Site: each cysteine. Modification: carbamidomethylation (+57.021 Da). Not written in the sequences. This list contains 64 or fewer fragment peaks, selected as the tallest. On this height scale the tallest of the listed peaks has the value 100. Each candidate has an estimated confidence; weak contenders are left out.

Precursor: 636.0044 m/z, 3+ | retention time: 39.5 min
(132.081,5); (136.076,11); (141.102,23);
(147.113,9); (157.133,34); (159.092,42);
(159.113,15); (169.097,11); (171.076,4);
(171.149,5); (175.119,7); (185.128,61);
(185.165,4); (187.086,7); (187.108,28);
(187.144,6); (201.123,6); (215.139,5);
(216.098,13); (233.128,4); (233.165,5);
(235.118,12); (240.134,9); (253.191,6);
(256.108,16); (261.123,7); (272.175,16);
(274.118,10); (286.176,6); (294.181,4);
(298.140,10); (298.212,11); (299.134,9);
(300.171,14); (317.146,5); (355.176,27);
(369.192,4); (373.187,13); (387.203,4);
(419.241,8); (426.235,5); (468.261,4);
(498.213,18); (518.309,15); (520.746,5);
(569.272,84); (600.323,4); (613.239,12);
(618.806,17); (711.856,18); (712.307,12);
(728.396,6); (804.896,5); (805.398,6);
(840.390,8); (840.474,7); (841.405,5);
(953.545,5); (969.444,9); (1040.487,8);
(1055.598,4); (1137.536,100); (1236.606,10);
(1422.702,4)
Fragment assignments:
175.119	y1+ +R
498.213	y3+ +CY
613.239	y4+ +D
712.307	y5+ +V
969.444	y7+ +EK
1040.487	y8+ +A
520.746	y8++
1137.536	y9+ +P
569.272	y9++
1236.606	y10+ +V
618.806	y10++
1422.702	y12+ +SV
711.856	y12++
804.896	y13++ +W
185.128	b2+ +LA
298.212	b3+ +L
157.133	a2+
141.102	int(PA-CO)
159.113	int(SV-CO)
169.097	int(PA)
187.108	int(SV)
256.108	int(WS-H2O)
272.175	int(LW-CO)
274.118	int(WS)
286.176	int(SVV)
298.140	int(PAE)
300.171	int(LW)
355.176	int(WSV-H2O)
369.192	int(LWS-H2O)
373.187	int(WSV)
387.203	int(LWS)
426.235	int(PAEK)
136.076	imm(Y)
159.092	imm(W)
805.398	y13++ iso1
Hits: {"LALWSVVPAEKVDCYR": "99%"}
Modified residues: only the fixed ones; Chemical formula: C87H136N22O24S; Matched intensity: 78%; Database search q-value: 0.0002; Protein: Membrane-associated protease 1 (RIL182_02785, C7GEE9); Precursor neutral mass: 1904.991 Da; Order not shown by the fragments: L1-A2, S5-V6, E10-K11, C14-Y15

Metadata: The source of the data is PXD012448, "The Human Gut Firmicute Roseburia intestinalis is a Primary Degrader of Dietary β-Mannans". The sample originates from Roseburia intestinalis L1-82. Conditions of this sample: strain: L1-82; genome: PRJNA30005; medium: YCFA with 0.5% acetylated galactoglucomannan; time: mid-exponential phase. Protease for the digest: trypsin. Spectra were acquired by HCD fragmentation; the instrument was Q Exactive.